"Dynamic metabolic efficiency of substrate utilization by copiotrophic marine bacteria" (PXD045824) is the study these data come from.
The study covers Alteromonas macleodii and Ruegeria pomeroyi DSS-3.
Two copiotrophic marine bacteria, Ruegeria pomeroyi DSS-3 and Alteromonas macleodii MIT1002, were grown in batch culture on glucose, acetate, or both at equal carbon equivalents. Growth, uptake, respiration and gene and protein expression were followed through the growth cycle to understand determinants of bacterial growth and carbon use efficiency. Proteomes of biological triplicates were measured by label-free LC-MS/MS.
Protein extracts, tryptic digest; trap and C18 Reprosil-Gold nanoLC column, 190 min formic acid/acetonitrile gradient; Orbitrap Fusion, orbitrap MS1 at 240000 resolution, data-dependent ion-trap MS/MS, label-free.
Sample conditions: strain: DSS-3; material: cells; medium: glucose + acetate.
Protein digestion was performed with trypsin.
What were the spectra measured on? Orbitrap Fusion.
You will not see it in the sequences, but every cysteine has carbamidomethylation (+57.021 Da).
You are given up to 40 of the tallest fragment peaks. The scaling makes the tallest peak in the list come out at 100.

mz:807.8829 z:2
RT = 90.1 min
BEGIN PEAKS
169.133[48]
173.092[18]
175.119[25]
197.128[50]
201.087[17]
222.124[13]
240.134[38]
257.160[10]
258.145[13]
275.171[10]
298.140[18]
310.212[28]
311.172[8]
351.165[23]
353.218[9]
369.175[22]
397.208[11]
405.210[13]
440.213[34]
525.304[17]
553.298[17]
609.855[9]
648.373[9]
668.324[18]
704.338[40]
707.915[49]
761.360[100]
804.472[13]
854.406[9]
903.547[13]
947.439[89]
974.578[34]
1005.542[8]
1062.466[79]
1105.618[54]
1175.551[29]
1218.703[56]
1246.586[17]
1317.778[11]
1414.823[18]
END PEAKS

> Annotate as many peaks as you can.
ion	m/z
y7	761.360
y8	947.439
y9	1062.466
y6	704.338
b2	240.134
b4	440.213
y10	1175.551
y1	175.119
b3-H2O	351.165
b3	369.175
b6	668.324
a5	525.304
b5	553.298
y11	1246.586
KE internal	258.145
b2-H2O	222.124
y3	405.210
b7	854.406

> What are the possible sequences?
[Gln->pyro-Glu]-QKEALDWGPAMTER [high]
Likely co-fragmented peptide: AEPVLMAVRPYIQK (2+, m/z 807.95): b2 201.087, y2 275.171, b3 298.140, b4 397.208, y5 648.373, y6 804.472, y8 974.578, y9 1105.618, y10 1218.703, y11 1317.778, y12 1414.823